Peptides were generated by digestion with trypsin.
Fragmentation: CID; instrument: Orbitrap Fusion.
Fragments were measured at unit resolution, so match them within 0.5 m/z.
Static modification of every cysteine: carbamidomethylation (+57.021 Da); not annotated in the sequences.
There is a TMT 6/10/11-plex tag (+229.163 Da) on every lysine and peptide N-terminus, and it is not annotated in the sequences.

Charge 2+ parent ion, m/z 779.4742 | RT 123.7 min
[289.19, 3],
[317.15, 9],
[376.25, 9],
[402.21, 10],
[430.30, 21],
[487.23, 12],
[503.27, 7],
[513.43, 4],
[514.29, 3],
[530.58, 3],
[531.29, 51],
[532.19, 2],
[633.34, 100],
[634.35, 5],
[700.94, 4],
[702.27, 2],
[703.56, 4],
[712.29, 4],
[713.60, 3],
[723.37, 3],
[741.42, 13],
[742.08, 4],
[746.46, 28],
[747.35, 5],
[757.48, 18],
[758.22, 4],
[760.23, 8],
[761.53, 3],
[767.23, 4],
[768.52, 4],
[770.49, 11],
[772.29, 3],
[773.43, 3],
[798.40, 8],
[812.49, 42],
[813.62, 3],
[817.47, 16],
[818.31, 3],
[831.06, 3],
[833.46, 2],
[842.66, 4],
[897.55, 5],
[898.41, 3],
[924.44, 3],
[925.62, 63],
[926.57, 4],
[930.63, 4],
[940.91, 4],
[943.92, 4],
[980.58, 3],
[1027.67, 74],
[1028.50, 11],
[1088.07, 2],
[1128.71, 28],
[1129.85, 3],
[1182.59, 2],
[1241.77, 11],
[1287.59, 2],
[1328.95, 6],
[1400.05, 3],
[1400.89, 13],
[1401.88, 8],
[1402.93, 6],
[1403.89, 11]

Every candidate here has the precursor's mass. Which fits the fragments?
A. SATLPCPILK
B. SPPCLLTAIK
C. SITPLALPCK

SITPLALPCK, listed as C. Counting the matched b and y ions gives 5 for A, 5 for B and 16 for C.

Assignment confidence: near certain, 99%
Labelled peaks: a1 289.19, b1 317.15, y1 376.25, a2 402.21, b2 430.30, a3 503.27, b3-H2O 513.43, b3 531.29, b3 isotope 532.19, y3 633.34, y3 isotope 634.35, b5-H2O 723.37, b5 741.42, y4 746.46, y4 isotope 747.35, p-H2O²⁺ 770.49, b6 812.49, b6 isotope 813.62, y5 817.47, y5 isotope 818.31, a7 897.55, b7 925.62, b7 isotope 926.57, y6 930.63, y7 1027.67, y7 isotope 1028.50, y8 1128.71, y8 isotope 1129.85, b9 1182.59, y9 1241.77